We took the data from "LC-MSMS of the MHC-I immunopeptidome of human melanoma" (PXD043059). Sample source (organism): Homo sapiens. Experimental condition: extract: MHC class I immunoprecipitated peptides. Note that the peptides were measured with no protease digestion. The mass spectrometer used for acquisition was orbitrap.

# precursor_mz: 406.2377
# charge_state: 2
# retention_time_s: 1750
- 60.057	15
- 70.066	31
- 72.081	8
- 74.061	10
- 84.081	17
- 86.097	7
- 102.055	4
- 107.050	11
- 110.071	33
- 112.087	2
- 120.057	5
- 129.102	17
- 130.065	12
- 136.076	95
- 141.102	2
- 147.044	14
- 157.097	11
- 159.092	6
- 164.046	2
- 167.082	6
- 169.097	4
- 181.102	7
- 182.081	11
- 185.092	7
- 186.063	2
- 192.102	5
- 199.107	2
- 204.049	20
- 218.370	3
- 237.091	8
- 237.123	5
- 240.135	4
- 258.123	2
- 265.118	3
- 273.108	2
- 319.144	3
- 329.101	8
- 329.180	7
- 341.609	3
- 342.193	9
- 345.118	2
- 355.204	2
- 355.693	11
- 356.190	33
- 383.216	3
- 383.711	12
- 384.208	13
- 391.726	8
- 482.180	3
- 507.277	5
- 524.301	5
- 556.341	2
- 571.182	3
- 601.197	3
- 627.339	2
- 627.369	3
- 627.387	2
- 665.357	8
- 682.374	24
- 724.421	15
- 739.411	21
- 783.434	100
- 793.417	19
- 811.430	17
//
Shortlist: {"SPAVKPAAA": 0.90}
Modifications: none
Formula: C36H62N10O11
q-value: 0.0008
Order not fixed by the main ion series: P6-A9
Annotated peaks: 70.07 Imm-P, 72.08 Imm-V, 84.08 Imm-K-NH3, 157.10 a2+, 167.08 b2-H2O+, 185.09 b2+, 329.18 y4+, 355.20 b4+, 556.34 y6+, 627.39 y7+, 724.42 y8+